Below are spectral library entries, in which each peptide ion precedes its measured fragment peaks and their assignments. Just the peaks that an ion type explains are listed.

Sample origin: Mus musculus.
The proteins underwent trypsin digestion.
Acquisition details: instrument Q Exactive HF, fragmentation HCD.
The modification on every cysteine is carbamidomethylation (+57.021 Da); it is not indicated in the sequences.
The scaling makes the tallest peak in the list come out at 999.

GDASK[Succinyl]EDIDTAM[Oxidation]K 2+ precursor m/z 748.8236
(129.102) 584 y1-H2O
(130.086) 266 y1-NH3
(145.060) 175 a2
(147.112) 491 y1
(159.076) 183 AS internal
(173.055) 521 b2
(216.097) 140 a3
(230.149) 247 y2-CH4SO
(244.092) 630 b3
(276.137) 119 y2-H2O
(294.147) 925 y2
(298.139) 416 SK[Succinyl]-H2O internal
(301.186) 222 y3-CH4SO
(313.114) 286 b4-H2O
(316.150) 489 SK[Succinyl] internal
(331.125) 221 b4
(340.150) 121 K[Succinyl]E-H2O internal
(358.159) 213 K[Succinyl]E internal
(365.184) 549 y3
(369.175) 320 ASK[Succinyl]-H2O internal
(387.188) 118 ASK[Succinyl] internal
(402.233) 382 y4-CH4SO
(435.152) 175 DTAM[Oxidation] internal
(445.193) 144 SK[Succinyl]E internal
(466.233) 740 y4
(473.185) 182 K[Succinyl]ED internal
(517.260) 411 y5-CH4SO
(541.223) 261 b5-H2O
(560.223) 111 SK[Succinyl]ED internal
(581.259) 834 y5
(583.763) 147 y9 2+
(627.284) 176 y10 2+
(630.342) 259 y6-CH4SO
(694.343) 374 y6
(745.370) 545 y7-CH4SO
(809.368) 739 y7
(874.413) 835 y8-CH4SO
(920.403) 145 y8-H2O
(938.411) 999 y8
(1102.529) 184 y9-CH4SO
(1166.526) 168 y9
Confidence: 99%

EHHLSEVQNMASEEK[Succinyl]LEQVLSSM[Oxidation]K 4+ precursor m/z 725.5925
(101.071) 642 immonium Q
(102.055) 294 a1
(104.053) 154 immonium M
(110.072) 523 immonium H
(129.102) 407 y1-H2O
(130.086) 169 y1-NH3
(147.113) 382 y1
(183.112) 186 LS-H2O internal
(201.123) 174 LS internal
(215.139) 260 LE-CO internal
(217.081) 172 SE internal
(228.134) 180 VQ internal
(240.097) 195 EQ-H2O internal
(243.109) 170 QN internal
(243.134) 233 LE internal
(251.150) 164 HL internal
(258.108) 145 EQ internal
(267.108) 168 b2
(294.147) 343 y2
(358.161) 176 b6-H2O 2+
(371.193) 149 LEQ internal
(381.179) 472 y3
(386.156) 141 b3-H2O
(404.163) 149 b3
(404.213) 365 y4-CH4SO
(416.702) 148 b7 2+
(468.212) 999 y4
(480.731) 263 b8 2+
(528.746) 162 b9-H2O 2+
(529.238) 138 b9-NH3 2+
(537.750) 445 b9 2+
(574.236) 144 SEEK[Succinyl] internal
(581.295) 721 y5
(603.267) 226 b10 2+
(604.289) 136 b5
(616.364) 178 y6-CH4SO
(680.369) 297 y6
(715.316) 189 b6-H2O
(733.324) 189 b6
(808.424) 256 y7
(832.392) 279 b7
(925.409) 142 b15 2+
(937.466) 341 y8
(960.449) 178 b8
(1050.545) 150 y9
Confidence: 99%